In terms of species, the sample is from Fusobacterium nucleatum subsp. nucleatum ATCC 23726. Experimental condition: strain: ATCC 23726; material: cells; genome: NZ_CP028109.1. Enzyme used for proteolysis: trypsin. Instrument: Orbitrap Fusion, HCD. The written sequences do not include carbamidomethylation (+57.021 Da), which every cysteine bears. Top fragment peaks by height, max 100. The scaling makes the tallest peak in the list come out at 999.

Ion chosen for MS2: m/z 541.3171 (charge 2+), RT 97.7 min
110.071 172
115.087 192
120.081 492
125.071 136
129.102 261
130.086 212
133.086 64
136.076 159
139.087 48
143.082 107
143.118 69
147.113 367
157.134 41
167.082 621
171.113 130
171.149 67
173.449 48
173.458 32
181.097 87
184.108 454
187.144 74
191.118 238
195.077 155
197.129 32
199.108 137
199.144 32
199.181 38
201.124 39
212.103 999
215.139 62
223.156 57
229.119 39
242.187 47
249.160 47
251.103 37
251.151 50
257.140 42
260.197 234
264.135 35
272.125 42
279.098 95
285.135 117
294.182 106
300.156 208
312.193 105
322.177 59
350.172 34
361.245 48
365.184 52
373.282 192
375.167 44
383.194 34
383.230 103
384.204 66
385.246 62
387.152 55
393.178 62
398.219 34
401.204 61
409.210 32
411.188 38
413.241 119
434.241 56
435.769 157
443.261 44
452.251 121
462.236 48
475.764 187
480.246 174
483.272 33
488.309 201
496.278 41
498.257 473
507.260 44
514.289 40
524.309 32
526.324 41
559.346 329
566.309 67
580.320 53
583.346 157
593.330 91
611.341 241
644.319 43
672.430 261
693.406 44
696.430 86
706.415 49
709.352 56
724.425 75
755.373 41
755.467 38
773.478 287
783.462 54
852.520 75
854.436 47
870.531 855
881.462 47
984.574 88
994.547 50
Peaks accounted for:
212.103: b2
870.531: y8
498.257: internal PTLAD
184.108: a2
147.113: y1
559.346: y5
773.478: y7
672.430: y6
129.102: y1-H2O
611.341: internal PTLADL
260.197: y2
130.086: y1-NH3
300.156: internal LAD
488.309: y4
373.282: y3
435.769: y8²⁺
195.077: b2-NH3
413.241: internal LADL
294.182: internal PTL-H2O
312.193: internal PTL
383.230: internal PTLA
984.574: y9
852.520: y8-H2O
393.178: b4-NH3
401.204: internal TLAD
709.352: b7
242.187: y2-H2O
755.467: y7-H2O
First choice: PNPTLADLLK
Certainty: probable
Calculated monoisotopic mass: 1080.6179 Da | Matched intensity: 53% | Bond coverage: 9 of 9 | Stretches of unproven order: none